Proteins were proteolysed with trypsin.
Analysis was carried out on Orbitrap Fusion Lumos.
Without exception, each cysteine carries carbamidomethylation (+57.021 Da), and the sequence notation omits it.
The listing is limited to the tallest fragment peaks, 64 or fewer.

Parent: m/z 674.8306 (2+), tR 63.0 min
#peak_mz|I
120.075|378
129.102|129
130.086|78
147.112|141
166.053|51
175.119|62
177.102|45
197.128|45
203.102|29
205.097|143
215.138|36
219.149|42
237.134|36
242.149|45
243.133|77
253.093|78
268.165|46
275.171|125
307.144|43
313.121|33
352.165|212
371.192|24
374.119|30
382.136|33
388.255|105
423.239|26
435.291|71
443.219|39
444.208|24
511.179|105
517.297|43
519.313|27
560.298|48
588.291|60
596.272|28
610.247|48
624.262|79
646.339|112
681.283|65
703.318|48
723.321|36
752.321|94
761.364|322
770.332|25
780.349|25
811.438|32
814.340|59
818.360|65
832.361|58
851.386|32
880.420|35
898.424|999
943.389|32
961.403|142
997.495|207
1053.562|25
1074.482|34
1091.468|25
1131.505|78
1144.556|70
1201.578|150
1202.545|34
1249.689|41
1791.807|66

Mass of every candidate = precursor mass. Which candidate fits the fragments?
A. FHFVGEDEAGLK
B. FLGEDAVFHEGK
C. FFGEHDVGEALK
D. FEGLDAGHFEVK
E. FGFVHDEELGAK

E fits best.

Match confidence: 0.99
Peak identities: 129.102 = y1-H2O; 130.086 = y1-NH3; 147.112 = y1; 177.102 = a2; 205.097 = b2; 215.138 = EL-CO internal; 237.134 = VH internal; 242.149 = LGA internal; 243.133 = EL internal; 253.093 = HD internal; 275.171 = y3; 352.165 = b3; 371.192 = ELGA internal; 374.119 = DEE internal; 382.136 = HDE internal; 388.255 = y4; 511.179 = HDEE internal; 517.297 = y5; 560.298 = a5; 588.291 = b5; 646.339 = y6; 703.318 = b6; 761.364 = y7; 832.361 = b7; 880.420 = y8-H2O; 898.424 = y8; 943.389 = b8-H2O; 961.403 = b8; 997.495 = y9; 1074.482 = b9; 1131.505 = b10; 1144.556 = y10; 1201.578 = y11; 1202.545 = b11